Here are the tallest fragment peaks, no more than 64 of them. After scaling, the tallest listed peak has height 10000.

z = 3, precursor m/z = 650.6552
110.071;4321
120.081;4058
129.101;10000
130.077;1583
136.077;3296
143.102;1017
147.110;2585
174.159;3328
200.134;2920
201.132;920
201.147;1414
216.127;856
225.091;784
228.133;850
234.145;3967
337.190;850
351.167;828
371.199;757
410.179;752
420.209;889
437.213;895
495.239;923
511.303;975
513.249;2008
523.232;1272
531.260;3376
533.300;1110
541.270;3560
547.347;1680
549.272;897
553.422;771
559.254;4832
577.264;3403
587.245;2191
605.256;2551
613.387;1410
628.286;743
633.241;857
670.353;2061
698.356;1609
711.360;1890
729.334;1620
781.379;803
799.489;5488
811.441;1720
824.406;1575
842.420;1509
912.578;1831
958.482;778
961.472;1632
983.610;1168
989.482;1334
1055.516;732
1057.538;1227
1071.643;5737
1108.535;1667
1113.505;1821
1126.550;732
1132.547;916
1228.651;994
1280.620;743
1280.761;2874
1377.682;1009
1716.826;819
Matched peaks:
Imm-H 110.071
Imm-F 120.081
y2 234.145
Imm-Y 136.077
y6 670.353
y9 1108.535
y8 961.472
b7 729.334
b8-H2O 824.406
b8 842.420
b9 989.482
y5 533.300
b9 2+ 495.239
internal HLAD 437.213
y4 420.209
b15 1716.826
y7-NH3 781.379
b4 410.179
b11 1280.620
b6 628.286
Putative peptide: ANSHFATIFYQHLADSK
Chance of being right: 99%
Theoretical neutral mass: 1948.9432 Da; Error: +0.3 ppm; Matched intensity: 28%; Measured neutral mass: 1948.944 Da

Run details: Digestion was done with trypsin.